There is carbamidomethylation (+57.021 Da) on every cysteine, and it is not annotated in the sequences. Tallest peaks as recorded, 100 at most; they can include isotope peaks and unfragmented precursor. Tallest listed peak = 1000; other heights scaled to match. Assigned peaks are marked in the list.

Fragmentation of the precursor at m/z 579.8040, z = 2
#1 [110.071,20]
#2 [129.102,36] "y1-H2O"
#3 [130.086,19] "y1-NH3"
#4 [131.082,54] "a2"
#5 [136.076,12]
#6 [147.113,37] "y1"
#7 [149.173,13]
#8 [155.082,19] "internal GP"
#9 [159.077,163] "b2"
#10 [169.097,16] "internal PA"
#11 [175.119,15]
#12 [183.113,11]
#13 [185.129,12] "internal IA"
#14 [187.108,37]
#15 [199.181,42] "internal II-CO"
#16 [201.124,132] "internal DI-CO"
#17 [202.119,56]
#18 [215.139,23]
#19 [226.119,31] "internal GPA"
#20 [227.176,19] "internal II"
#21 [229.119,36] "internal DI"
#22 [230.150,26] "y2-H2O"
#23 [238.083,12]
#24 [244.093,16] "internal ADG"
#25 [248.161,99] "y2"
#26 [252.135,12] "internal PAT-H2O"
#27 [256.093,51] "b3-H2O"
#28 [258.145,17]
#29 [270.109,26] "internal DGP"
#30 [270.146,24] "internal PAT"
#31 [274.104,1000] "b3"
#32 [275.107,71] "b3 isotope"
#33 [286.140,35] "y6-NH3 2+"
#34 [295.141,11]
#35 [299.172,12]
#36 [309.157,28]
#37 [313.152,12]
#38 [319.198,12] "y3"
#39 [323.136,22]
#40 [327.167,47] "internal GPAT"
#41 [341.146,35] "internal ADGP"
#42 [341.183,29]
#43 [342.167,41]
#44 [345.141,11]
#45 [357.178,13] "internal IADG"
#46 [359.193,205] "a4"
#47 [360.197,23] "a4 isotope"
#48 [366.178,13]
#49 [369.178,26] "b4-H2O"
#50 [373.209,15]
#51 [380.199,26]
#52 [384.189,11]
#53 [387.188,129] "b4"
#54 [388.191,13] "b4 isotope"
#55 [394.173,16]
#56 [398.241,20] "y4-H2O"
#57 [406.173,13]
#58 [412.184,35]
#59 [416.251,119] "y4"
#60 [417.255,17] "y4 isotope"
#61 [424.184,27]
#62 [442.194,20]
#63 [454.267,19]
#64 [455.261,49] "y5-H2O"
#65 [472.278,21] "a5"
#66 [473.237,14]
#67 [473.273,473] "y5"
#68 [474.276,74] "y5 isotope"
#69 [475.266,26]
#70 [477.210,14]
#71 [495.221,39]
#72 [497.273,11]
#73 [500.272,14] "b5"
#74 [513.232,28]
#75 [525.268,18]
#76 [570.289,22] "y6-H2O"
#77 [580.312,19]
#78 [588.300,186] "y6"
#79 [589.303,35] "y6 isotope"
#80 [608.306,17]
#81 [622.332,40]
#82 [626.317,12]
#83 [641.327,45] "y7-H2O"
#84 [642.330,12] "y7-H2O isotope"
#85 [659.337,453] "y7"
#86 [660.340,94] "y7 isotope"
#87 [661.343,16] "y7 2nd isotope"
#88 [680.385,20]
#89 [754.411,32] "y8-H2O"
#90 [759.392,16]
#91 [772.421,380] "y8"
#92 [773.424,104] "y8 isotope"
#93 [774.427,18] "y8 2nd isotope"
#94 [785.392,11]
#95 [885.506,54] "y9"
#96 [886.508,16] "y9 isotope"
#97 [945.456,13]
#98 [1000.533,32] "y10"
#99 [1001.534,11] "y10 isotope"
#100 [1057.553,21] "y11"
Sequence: TGDIIADGPATK
Confidence in the match: 99%
PTMs: none | Chemical formula: C49H83N13O19 | Precursor mass error: +0.5 ppm | Source protein: DNA-directed RNA polymerase subunit beta (rpoB, D5RF63) | Location: 730-741
Likely also present: DVGEHFSVNR [z=2] - 175.119 [y1]; 475.266 [y4]; 622.332 [y5]; 759.392 [y6]; 945.456 [y8]

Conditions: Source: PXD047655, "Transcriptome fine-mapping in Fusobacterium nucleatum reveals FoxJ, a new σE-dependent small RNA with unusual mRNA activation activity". Sample: Fusobacterium nucleatum subsp. nucleatum ATCC 23726. Conditions of this sample: strain: ATCC 23726; material: cells; genome: NZ_CP028109.1. The peptides result from digestion with trypsin. The spectra come from Orbitrap Fusion, and fragmentation was by HCD.